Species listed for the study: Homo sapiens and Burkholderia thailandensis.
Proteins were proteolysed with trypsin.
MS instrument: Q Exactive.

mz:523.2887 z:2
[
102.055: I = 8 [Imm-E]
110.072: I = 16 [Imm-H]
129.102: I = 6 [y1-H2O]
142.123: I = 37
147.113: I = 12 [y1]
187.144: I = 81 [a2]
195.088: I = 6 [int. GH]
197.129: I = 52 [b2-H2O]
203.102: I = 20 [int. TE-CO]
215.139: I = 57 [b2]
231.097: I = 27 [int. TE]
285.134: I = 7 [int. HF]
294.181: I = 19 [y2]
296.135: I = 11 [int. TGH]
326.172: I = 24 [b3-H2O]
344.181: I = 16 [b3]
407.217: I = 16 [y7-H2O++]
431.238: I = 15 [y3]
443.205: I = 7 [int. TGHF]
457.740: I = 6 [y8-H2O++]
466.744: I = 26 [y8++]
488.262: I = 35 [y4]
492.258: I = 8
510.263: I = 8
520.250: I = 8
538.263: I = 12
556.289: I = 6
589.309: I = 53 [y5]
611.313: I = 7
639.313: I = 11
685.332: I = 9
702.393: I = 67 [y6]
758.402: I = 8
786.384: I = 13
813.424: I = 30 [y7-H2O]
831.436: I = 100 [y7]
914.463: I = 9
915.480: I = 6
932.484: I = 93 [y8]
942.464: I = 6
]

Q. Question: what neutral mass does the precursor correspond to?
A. 1044.563 Da, where the mass equals 2 times (m/z − 1.00728).

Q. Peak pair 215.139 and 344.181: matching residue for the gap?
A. The spacing comes out at 129.042. That corresponds to glutamate (E), residue mass 129.043.

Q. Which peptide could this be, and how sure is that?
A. ITELTGHFK (very high, 99%)

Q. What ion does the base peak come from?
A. Identity of m/z 831.436: y7 - the last 7 residues (ELTGHFK), charge 1+.

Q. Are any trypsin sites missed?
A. No, none.

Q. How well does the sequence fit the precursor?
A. Theoretical m/z = 523.2875, thus error = +2.3 ppm.

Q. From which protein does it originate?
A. Small ribosomal subunit protein uS15 (rpsO, Q2SZP0, Burkholderia thailandensis), residues 36 to 44.